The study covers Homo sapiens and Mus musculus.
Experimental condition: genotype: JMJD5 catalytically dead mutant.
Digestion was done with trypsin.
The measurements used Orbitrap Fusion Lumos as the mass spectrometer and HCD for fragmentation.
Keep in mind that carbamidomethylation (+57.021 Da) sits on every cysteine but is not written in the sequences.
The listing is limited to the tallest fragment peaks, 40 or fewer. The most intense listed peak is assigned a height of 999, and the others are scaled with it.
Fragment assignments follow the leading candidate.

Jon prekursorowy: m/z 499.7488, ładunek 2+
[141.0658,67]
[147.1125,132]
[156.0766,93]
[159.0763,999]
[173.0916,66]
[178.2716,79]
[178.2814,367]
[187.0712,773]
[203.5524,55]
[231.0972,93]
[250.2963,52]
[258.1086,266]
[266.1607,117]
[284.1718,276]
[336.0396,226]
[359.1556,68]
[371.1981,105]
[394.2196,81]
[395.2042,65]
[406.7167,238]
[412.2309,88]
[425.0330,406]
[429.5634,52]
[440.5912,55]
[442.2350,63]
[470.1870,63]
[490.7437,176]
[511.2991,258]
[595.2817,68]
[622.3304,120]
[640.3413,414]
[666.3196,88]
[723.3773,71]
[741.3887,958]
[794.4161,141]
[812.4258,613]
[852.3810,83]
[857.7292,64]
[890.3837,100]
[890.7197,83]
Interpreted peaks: 147.11 [y1 +K] | 284.17 [y2 +H] | 412.23 [y3 +Q] | 511.30 [y4 +V] | 640.34 [y5 +E] | 741.39 [y6 +T] | 371.20 [y6^2+] | 812.43 [y7 +A] | 406.72 [y7^2+] | 442.24 [y8^2+ +A] | 187.07 [b2 +DA] | 258.11 [b3 +A] | 359.16 [b4 +T] | 852.38 [b8] | 266.16 [y2-18] | 394.22 [y3-18] | 395.20 [y3-17] | 622.33 [y5-18] | 723.38 [y6-18] | 794.42 [y7-18] | 470.19 [b5-18] | 159.08 [a2] | 490.74 [precursor-18^2+] | 173.09 [internal AT] | 231.10 [internal TE]
Peptide: DAATEVQHK
Conf.: 0.99
Mods: none | Species: Homo sapiens | Precursor neutral mass: 997.483 Da | Cleavage: one end was not made by the enzyme | Stretches of unproven order: none